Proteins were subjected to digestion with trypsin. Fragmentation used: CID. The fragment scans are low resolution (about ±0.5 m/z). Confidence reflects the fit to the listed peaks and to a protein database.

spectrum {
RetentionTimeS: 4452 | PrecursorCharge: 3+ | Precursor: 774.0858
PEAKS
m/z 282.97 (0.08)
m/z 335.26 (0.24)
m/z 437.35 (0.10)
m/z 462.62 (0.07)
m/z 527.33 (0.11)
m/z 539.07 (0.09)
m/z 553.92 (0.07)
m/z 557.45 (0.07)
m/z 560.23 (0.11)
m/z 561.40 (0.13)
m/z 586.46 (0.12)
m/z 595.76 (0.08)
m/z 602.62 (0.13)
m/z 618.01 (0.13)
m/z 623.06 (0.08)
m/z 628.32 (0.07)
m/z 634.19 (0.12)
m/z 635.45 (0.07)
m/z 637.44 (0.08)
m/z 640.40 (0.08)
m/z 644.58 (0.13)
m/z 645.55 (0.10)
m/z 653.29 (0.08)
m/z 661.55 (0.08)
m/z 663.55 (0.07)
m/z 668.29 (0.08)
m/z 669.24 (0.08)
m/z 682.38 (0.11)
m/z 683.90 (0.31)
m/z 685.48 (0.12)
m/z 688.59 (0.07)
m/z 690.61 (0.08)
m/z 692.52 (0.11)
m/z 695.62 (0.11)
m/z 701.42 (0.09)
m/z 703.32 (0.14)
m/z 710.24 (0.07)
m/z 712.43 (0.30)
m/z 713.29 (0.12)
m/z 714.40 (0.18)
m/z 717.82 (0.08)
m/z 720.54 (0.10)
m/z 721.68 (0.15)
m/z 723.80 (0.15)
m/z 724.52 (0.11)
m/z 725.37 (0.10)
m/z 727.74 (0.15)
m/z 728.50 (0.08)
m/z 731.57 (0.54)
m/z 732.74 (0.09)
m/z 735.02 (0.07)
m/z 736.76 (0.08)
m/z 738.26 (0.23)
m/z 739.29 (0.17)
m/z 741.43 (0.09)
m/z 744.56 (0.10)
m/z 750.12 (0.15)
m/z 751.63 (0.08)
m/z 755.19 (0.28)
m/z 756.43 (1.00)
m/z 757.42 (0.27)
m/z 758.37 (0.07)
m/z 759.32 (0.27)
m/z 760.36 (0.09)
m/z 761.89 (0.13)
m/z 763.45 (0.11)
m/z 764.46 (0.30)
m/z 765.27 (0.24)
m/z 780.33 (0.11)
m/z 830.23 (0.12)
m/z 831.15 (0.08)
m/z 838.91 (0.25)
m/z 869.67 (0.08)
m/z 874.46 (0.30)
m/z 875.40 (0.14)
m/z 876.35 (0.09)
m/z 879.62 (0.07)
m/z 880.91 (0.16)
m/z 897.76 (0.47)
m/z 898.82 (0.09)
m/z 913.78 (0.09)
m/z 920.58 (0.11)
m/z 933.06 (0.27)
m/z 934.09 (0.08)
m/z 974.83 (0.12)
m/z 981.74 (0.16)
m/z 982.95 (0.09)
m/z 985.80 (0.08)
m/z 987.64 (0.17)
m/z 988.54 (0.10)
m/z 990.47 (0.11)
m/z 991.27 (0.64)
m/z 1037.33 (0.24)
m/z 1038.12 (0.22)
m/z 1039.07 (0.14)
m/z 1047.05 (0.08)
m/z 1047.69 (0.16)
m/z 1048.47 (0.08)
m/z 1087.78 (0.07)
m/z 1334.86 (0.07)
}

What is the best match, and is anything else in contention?
GAVLDAGSLLGHLELDDPSLVTK
Confidence: 0.99
Other candidates: none found

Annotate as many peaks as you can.
756.43,a9
731.57,y21^3
897.76,y17^2
683.90,y12^2
712.43,y13^2
874.46,y8
933.06,y18^2
759.32,y7
838.91,b17^2
1037.33,b21^2
987.64,y9 or b20^2
875.40,y8 13C
644.58,y6
527.33,b6
990.47,y19^2
760.36,y7 13C
741.43,y7-18
653.29,b8-18
1047.05,y20^2
879.62,b10-18